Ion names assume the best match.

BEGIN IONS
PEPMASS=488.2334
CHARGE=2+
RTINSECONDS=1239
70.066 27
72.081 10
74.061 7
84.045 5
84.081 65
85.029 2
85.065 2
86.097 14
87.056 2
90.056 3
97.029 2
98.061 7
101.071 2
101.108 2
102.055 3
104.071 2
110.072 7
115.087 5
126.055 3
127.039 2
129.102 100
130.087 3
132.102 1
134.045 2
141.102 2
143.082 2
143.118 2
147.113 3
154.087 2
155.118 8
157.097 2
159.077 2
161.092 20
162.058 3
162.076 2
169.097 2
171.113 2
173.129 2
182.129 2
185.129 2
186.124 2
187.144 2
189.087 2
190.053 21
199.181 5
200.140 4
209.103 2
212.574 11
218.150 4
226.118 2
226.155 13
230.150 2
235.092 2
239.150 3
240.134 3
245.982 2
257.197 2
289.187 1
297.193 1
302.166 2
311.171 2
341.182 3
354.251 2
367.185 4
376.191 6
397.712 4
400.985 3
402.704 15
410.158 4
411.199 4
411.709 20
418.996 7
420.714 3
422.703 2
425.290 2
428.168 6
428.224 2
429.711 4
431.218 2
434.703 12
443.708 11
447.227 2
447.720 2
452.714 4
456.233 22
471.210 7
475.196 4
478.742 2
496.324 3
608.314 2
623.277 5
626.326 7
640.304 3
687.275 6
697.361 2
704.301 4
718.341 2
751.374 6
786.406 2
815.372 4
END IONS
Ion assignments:
ion	m/z
y1	90.056
y2	161.092
y3	289.187
y7	786.406
b1	190.053
b3	475.196
b5	687.275
b6	815.372
b7^2	443.708
y2-H2O	143.082
b3-CH4SO	411.199
b5-CH4SO	623.277
b6-CH4SO	751.374
b7-H2O^2	434.703
a1	162.058
prec-CH4SO^2	456.233
Imm-P	70.066
Imm-E-H2O	84.045
Imm-K-NH3	84.081
Imm-K	101.108
Imm-E	102.055
Proposed peptide: [Acetyl]-M[Oxidation]ERPDKAA
Conf.: secure
Mods: acetylation on the N-terminus and oxidation on M1
Molecular formula: C39H66N12O15S
Intensity explained: 37%
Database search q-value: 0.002
From protein: Vacuolar ATPase assembly integral membrane protein VMA21 (VMA21, Q3ZAQ7)
Position in protein: 1-8
Protein's organism: Homo sapiens
Observed mass: 974.452 Da
Order not shown by the fragments: E2-R3, P4-D5

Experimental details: Species sampled: Homo sapiens. Digestion: none; peptides measured without protease treatment. Instrument: Q Exactive HF (fragmentation by HCD).